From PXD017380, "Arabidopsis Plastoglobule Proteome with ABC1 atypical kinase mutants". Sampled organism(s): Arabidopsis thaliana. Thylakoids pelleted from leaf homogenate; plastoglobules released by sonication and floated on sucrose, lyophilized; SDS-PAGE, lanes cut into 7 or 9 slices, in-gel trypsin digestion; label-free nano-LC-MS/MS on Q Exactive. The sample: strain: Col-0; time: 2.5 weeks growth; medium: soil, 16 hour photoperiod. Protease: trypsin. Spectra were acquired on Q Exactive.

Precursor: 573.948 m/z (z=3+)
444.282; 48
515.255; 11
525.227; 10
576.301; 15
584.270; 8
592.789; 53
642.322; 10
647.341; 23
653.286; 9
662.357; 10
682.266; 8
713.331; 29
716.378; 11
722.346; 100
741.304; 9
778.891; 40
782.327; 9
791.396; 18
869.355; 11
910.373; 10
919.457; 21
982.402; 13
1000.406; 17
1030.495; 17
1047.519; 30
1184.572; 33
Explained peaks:
y4: 444.282
y6: 662.357
y7: 791.396
y8: 919.457
y9: 1047.519
y10: 1184.572
y10++: 592.789
y11++: 642.322
y12++: 722.346
y13++: 778.891
y9-NH3: 1030.495
y9-H2O++: 515.255
y10-NH3++: 584.270
y12-H2O++: 713.331
int C[Carbamidomethyl]VHQ: 525.227
What it could be:
  YIC[Carbamidomethyl]VHQQESMPSLK [99%]
Cleavages seen: 9 of 13 | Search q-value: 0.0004